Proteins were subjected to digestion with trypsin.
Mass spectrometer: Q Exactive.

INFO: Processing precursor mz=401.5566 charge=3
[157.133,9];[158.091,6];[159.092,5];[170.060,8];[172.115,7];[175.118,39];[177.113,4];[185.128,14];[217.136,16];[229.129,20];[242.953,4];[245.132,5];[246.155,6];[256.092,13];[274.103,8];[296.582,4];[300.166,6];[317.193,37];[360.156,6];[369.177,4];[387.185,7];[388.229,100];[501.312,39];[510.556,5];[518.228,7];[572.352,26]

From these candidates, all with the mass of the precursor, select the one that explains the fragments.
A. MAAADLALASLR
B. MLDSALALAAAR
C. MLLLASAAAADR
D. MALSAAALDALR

Option B. The matched b and y ions number 1 for A, 9 for B, 2 for C and 1 for D.

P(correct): 99%
Fragment ions: [(388.229, "y4"), (501.312, "y5"), (175.118, "y1"), (317.193, "y3"), (572.352, "y6"), (229.129, "y2-NH3"), (217.136, "a2"), (185.128, "internal AL"), (256.092, "internal DSA-H2O"), (157.133, "internal AL-CO"), (274.103, "internal DSA"), (518.228, "b5"), (387.185, "internal LDSA"), (300.166, "y3-NH3"), (158.091, "y1-NH3"), (246.155, "y2"), (360.156, "b3"), (245.132, "b2")]